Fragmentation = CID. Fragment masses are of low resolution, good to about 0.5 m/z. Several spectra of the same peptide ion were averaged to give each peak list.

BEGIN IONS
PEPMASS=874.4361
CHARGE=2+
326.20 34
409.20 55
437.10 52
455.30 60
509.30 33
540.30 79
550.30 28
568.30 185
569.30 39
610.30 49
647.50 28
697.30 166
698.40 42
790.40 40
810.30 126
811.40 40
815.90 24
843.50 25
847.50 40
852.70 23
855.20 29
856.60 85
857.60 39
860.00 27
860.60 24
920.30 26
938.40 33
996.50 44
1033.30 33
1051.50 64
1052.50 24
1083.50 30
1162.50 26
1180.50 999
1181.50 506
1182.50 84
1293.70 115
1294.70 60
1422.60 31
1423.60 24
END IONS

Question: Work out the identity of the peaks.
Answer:
mz,ion
509.30,y4
610.30,y5
697.30,y6
810.30,y7
996.50,y8
1083.50,y9
1180.50,y10
1293.70,y11
1422.60,y12
326.20,b3
455.30,b4
568.30,b5
938.40,b8
1051.50,b9
1162.50,y10-H2O
437.10,b4-H2O
550.30,b5-H2O
540.30,a5
569.30,b5 isotope
698.40,y6 isotope
811.40,y7 isotope
1052.50,b9 isotope
1181.50,y10 isotope
1294.70,y11 isotope
1423.60,y12 isotope

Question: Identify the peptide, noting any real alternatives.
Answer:
#1 PDLELPSWLSTGNYR (99%)

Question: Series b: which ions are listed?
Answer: b3, b4, b5, b8 and b9.

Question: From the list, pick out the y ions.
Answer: y4, y5, y6, y7, y8, y9, y10, y11 and y12.